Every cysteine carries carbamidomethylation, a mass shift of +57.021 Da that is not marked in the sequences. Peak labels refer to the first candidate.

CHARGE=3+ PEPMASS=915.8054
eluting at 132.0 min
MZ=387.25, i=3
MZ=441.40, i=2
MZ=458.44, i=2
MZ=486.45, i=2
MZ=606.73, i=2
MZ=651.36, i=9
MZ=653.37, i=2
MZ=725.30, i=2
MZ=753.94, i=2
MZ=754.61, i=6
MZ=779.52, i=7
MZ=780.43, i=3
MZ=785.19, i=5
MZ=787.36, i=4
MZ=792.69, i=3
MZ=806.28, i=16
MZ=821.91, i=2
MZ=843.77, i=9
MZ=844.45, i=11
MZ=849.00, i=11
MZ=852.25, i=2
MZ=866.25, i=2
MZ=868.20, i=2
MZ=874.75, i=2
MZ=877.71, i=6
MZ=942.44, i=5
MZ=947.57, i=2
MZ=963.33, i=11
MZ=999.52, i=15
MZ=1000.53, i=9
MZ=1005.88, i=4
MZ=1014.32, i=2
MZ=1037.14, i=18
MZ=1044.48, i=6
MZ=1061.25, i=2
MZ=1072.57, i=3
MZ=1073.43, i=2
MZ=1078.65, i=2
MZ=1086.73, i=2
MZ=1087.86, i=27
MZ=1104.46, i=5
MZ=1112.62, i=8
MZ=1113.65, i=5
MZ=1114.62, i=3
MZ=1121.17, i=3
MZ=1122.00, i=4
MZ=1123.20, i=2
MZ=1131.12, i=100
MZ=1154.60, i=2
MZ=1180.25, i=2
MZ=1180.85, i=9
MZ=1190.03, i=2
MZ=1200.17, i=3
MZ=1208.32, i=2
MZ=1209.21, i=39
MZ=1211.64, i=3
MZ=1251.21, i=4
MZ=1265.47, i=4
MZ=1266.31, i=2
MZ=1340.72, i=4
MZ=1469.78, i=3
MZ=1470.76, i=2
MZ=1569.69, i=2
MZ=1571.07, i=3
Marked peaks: 651.36 = y5; 779.52 = y6 +K; 942.44 = y7 +Y; 999.52 = y8 +G; 1112.62 = y9 +L; 1211.64 = y10 +V; 1340.72 = y11 +E; 1469.78 = y12 +E; 849.00 = y14(2+) +KV; 963.33 = y16(2+) +VE; 806.28 = y21(3+); 843.77 = y22(3+) +L; 387.25 = b4; 780.43 = y6 isotope; 1000.53 = y8 isotope; 1113.65 = y9 isotope; 1470.76 = y12 isotope
Putative peptide: DTLGVSTFVEKVEEVLGYKFEEAR [0.99]
Mass error: +1.3 ppm; Matched intensity: 28%; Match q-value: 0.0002

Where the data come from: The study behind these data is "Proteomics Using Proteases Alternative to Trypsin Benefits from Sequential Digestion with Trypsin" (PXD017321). The sample derives from Schizosaccharomyces pombe OY26. Sample conditions: strain: oy26; material: whole cell lysate; extract: in-gel digest with AspN. Cleaved with Asp-N. Spectra were recorded on LTQ Orbitrap Elite using CID fragmentation. Fragment tolerance: 0.5 m/z.